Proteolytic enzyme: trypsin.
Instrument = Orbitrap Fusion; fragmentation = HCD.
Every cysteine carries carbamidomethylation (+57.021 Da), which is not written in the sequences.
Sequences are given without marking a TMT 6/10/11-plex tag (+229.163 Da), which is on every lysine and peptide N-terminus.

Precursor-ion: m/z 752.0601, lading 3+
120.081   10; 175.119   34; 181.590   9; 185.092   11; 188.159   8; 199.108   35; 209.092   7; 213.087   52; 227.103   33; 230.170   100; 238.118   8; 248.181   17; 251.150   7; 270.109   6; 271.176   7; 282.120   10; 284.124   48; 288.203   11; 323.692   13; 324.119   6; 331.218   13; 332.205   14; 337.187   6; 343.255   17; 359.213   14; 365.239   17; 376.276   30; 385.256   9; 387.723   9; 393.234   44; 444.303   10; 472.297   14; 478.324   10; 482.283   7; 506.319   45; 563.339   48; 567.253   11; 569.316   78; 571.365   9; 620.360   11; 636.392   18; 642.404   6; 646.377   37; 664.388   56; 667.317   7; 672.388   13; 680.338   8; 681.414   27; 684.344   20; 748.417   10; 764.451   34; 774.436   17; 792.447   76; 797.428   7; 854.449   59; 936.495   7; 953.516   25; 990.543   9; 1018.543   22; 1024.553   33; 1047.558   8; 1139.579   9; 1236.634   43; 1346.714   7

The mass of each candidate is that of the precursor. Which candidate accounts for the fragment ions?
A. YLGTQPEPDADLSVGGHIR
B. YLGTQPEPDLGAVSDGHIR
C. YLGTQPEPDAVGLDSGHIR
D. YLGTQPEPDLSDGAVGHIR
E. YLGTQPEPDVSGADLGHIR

C

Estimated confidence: high, 99%
Fragment ions:
  175.119 y1
  185.092 int(PD-CO)
  199.108 int(PE-CO)
  209.092 int(PE-H2O)
  213.087 int(PD)
  227.103 int(PE)
  230.170 tag ion
  251.150 int(HI)
  271.176 y2-NH3
  282.120 int(SGH)
  284.124 int(PDA)
  288.203 y2
  365.239 a1
  393.234 b1
  478.324 a2
  482.283 y4
  506.319 b2
  563.339 b3
  569.316 y5
  636.392 a4
  646.377 b4-H2O
  664.388 b4
  667.317 y6-NH3
  684.344 y6
  764.451 a5
  774.436 b5-H2O
  792.447 b5
  797.428 y7
  854.449 y8
  936.495 y9-NH3
  953.516 y9
  990.543 a7
  1018.543 b7
  1024.553 y10
  1139.579 y11
  1236.634 y12